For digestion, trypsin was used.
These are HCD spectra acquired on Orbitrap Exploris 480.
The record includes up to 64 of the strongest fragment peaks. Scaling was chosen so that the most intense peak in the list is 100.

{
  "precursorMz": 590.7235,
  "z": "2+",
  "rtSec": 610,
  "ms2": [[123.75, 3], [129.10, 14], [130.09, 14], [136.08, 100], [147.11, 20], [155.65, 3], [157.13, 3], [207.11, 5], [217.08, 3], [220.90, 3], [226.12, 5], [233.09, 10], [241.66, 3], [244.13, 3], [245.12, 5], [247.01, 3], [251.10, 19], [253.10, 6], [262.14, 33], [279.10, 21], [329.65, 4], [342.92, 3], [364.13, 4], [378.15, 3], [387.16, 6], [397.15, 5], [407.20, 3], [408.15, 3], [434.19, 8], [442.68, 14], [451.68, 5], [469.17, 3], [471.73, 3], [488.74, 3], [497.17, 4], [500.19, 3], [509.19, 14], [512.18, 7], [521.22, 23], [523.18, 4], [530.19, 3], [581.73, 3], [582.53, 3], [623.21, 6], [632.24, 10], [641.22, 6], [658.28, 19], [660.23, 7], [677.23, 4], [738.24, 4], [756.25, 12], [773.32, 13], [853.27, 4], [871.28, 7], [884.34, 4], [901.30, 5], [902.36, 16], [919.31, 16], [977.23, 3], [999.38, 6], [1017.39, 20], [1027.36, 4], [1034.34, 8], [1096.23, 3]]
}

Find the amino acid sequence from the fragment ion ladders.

From precursor m/z 590.7235 and charge 2+, the neutral mass comes to 1179.432 Da.

Starting from water plus a proton (19.018), the y series reads from the C-terminus:
y1 147.11: +128.09 = K
y2 262.14: +115.03 = D
y4 434.19: +172.05 = a gap, perhaps D + G
y5 521.22: +87.03 = S
y6 658.28: +137.06 = H
y7 773.32: +115.04 = D
y8 902.36: +129.04 = E
y9 1017.39: +115.03 = D
Subtract the last y ion from the whole peptide (MH+): 163.05 = Y

b ladder as read from the N-terminus, with a proton (1.007) as the base:
b2 279.10: +278.09 = a gap, perhaps D + Y, or F + M, or M + M(+15.99)
b3 408.15: +129.05 = E
b4 523.18: +115.03 = D
b5 660.23: +137.05 = H
b? 919.31: +259.08 = a gap, perhaps C(+57.02) + V, or M + Q
b? 1034.34: +115.03 = D
Delta (MH+ - H2O - last b): 128.09 = K

The steps fix YDEDHS<172.05>DK, where a mass stands for residues that they leave open.

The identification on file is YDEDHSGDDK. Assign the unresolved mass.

172.05 Da is GD, whose residues add up to 172.048.
Total: 1179.432 Da calculated, 1179.432 Da from the precursor.

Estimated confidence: 0.99
Peak assignments: 136.08 = imm. Y | 262.14 = y(2)+ | 521.22 = y(5)+ | 279.10 = b(2)+ | 147.11 = y(1)+ | 1017.39 = y(9)+ | 251.10 = a(2)+ | 658.28 = y(6)+ | 902.36 = y(8)+ | 919.31 = b(8)+ | 509.19 = y(9)++ | 442.68 = y(8)-H2O++ | 129.10 = y(1)-H2O+ | 130.09 = y(1)-NH3+ | 773.32 = y(7)+ | 632.24 = a(5)+ | 1034.34 = b(9)+ | 434.19 = y(4)+ | 660.23 = b(5)+ | 999.38 = y(9)-H2O+ | 253.10 = int DH | 387.16 = y(7)++ | 245.12 = y(2)-NH3+ | 451.68 = y(8)++ | 901.30 = b(8)-H2O+ | 397.15 = int DHSG | 884.34 = y(8)-H2O+ | 329.65 = y(6)++ | 497.17 = int DEDH | 523.18 = b(4)+ | 469.17 = int EDHS | 378.15 = y(7)-H2O++ | 244.13 = y(2)-H2O+ | 408.15 = b(3)+ | 500.19 = y(9)-H2O++ | 581.73 = prec-H2O++